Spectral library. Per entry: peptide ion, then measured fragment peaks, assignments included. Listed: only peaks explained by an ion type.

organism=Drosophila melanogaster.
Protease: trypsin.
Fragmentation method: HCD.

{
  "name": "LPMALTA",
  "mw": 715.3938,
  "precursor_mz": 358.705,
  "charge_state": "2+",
  "x": [104.054, 173.093, 183.150, 191.103, 211.145, 286.177, 300.139, 316.169, 324.175, 342.186, 385.228, 413.223, 488.256, 498.313, 514.270, 526.307, 585.309, 609.344],
  "intensity": [79, 138, 151, 438, 151, 92, 931, 41, 107, 158, 406, 1000, 49, 333, 57, 148, 105, 46],
  "assignment": ["M immonium", "y2-H2O", "a2", "y2", "b2", "y3-H2O", "int PMA", "int MAL", "b3-H2O", "b3", "a4", "b4", "y5-H2O", "a5", "int PMALT", "b5", "y6-H2O", "b6-H2O"]
}
How sure: fairly confident

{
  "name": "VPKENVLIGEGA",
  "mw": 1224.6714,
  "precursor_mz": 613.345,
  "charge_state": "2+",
  "x": [102.056, 147.077, 244.094, 258.109, 300.156, 315.132, 325.188, 333.142, 446.226, 568.313, 667.380, 681.396, 780.465, 893.549, 950.572, 1079.613],
  "intensity": [320, 1000, 280, 284, 158, 481, 149, 233, 205, 281, 344, 362, 637, 547, 226, 130],
  "assignment": ["E immonium", "y2", "int GEG", "y3-H2O", "int IGE", "y4-H2O", "b6-H2O²⁺", "y4", "y5", "b5", "b6", "int PKENVL", "b7", "b8", "b9", "b10"]
}
How sure: confident

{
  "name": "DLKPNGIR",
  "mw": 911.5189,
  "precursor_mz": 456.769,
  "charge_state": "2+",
  "x": [158.093, 175.120, 201.124, 278.664, 288.204, 342.712, 459.270, 539.300, 556.322, 684.418],
  "intensity": [40, 121, 161, 29, 58, 86, 38, 31, 1000, 92],
  "assignment": ["y1-NH3", "y1", "a2", "y5²⁺", "y2", "y6²⁺", "y4", "y5-NH3", "y5", "y6"]
}
How sure: confident